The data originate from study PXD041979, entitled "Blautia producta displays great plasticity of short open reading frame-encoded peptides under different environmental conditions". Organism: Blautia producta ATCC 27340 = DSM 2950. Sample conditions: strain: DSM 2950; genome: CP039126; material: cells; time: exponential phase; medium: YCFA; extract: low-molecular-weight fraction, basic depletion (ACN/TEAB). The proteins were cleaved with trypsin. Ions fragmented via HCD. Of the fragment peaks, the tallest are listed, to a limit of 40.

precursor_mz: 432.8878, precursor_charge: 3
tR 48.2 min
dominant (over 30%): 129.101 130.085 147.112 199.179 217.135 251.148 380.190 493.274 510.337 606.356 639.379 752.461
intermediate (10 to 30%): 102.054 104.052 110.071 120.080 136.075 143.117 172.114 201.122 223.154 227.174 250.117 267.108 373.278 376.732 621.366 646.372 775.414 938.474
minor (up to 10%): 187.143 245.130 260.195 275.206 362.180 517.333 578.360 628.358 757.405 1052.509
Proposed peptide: MINYEEELKK
Confidence: 99%
Modifications: none
Theoretical neutral mass: 1295.6431 Da
Explained intensity: 37%
Cleavages seen: 7 of 9
Residues whose order the peaks leave open: M1-I2, E7-L8
Peak identities:
mz,ion
102.054,immonium E
104.052,immonium M
129.101,y1-H2O
130.085,y1-NH3
136.075,immonium Y
147.112,y1
217.135,a2
245.130,b2
275.206,y2
517.333,y4
628.358,y5-H2O
646.372,y5
757.405,y6-H2O
775.414,y6
938.474,y7
1052.509,y8